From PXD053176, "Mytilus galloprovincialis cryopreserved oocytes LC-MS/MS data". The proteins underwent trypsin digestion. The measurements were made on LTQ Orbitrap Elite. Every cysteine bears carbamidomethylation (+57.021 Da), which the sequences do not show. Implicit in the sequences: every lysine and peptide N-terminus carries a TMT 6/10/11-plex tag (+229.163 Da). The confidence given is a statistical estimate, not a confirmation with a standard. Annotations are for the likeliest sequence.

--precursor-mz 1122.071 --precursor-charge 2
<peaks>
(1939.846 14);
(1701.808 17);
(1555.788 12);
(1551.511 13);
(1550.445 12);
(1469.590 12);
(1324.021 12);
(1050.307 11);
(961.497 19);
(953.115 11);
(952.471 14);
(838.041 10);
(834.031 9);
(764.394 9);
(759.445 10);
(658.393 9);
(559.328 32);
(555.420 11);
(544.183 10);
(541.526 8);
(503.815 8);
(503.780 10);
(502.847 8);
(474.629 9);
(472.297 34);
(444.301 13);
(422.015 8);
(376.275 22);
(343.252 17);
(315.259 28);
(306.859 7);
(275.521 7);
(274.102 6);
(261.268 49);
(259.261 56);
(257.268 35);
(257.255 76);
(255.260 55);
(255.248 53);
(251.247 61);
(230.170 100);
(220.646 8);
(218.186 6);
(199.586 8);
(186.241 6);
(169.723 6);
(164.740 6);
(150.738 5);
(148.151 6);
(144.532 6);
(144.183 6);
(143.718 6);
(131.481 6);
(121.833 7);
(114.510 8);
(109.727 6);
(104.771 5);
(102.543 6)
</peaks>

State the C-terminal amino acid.
Lysine, symbol K.

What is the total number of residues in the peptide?
18 residues in total.

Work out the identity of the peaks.
230.170 = cleaved tag | 274.102 = internal-DTG | 315.259 = a1+ | 343.252 = b1+ | 376.275 = y1+ | 444.301 = a2+ | 472.297 = b2+ | 559.328 = b3+ | 658.393 = b4+ | 759.445 = b5+ | 764.394 = y5+ | 952.471 = y7+ | 961.497 = b7+

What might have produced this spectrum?
LESVTSDTGTATSGDESK, probability 99%

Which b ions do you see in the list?
b1, b2, b3, b4, b5 and b7.

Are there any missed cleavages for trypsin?
None present.

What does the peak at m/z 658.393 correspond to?
The ion b4+ gives the peak at m/z 658.393; it corresponds to the first 4 residues (LESV), charge 1+.